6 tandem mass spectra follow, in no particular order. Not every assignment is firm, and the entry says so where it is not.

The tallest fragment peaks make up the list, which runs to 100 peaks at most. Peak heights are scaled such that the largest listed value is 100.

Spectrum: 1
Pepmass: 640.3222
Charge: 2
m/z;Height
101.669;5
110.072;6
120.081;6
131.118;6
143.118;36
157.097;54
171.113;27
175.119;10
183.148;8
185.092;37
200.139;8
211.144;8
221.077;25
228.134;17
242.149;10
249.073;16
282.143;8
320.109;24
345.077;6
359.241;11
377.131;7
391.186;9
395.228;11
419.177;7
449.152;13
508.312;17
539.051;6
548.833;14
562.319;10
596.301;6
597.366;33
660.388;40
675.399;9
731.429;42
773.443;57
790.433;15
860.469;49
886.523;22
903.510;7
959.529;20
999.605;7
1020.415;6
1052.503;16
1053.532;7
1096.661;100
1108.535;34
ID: LNC[+45.9877]LDISGTGLK
Confidence in the match: 0.90
Competing matches: -
Mass error: -1.1 ppm
Explained intensity: 10%
Order not shown by the fragments: L1-N2, S7-K12
Identified fragments: 200.139: a2, 228.134: b2, 377.131: b3, 562.319: y6, 675.399: y7, 790.433: y8, 903.510: y9, 1052.503: y10
Probable second peptide in the scan: AVC[+45.9877]VEAGMIALR, charge 2, m/z 639.82; its peaks: 171.113: b2, 175.119: y1, 320.109: b3, 359.241: y3, 419.177: b4, 660.388: y6, 860.469: y8, 959.529: y9, 1108.535: y10

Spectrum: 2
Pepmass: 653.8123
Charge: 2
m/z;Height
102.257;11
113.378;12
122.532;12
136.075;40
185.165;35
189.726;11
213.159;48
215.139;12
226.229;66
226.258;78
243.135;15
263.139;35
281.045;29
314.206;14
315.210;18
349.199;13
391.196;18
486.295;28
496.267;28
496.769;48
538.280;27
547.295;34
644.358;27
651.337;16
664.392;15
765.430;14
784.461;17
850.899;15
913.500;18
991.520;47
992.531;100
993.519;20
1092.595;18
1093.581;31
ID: MC[+45.9877]LEANIPLEK
Confidence in the match: 0.90
Competing matches: -
Mass error: -2.3 ppm
Explained intensity: 9%
Order not shown by the fragments: M1-C2, A5-I7, P8-K11
Identified fragments: 281.045: b2, 486.295: y4, 784.461: y7, 913.500: y8

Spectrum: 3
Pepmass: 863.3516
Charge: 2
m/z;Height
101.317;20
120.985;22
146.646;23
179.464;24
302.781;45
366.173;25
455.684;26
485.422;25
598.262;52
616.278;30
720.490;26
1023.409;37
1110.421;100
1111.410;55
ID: EMQNLSFQDC[+45.9877]YSSK
Confidence in the match: 0.60
Competing matches: -
Identified fragments: 598.262: b5-18, 616.278: b5, 1023.409: y8, 1110.421: y9

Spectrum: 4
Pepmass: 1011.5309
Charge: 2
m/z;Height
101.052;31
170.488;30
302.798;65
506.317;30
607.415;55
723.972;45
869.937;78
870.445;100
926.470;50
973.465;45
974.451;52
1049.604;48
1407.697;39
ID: AVLPLLDAQQPC[+45.9877]YLLYR
Confidence in the match: 0.90
Competing matches: -
Mass error: -0.3 ppm
Explained intensity: 56%
Order not shown by the fragments: A1-V2, P4-L6, D7-Q10, P11-R17
Identified fragments: 607.415: b6, 869.937: y14^2, 870.445: y14^2 13C, 926.470: y15^2, 973.465: y7, 1049.604: b10

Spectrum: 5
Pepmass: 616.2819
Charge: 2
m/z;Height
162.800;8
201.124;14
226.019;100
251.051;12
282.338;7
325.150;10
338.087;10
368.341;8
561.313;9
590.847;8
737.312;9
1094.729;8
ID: [-17.0265]-QNVAVNELC[+45.9877]GR
Confidence in the match: 0.60
Competing matches: -
Identified fragments: 325.150: b3, 737.312: y6

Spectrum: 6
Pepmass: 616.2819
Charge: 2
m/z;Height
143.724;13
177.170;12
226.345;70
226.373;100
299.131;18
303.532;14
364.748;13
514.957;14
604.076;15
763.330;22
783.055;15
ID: [+42.0106]-AAGGAVAAAPEC[+45.9877]R
Confidence in the match: 0.60
Competing matches: -
Identified fragments: 299.131: b4, 763.330: y7

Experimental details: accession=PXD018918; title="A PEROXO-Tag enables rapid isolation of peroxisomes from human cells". Source organism: Homo sapiens. The study introduces a peroxisome-targeted 3XHA epitope tag (PEROXO-Tag) and an anti-HA immunoprecipitation workflow for rapid isolation of peroxisomes from HEK293T cells, characterised by proteomics. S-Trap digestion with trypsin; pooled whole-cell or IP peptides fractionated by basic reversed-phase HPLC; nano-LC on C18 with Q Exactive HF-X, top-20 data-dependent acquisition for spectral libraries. Experimental condition: strain: HEK293T; material: whole-cell lysate; extract: none (whole-cell digest); pool: Control-PEROXO and HA-PEROXO cells combined, high pH fractionated. The digestion used trypsin. What were the spectra measured on? Q Exactive HF-X.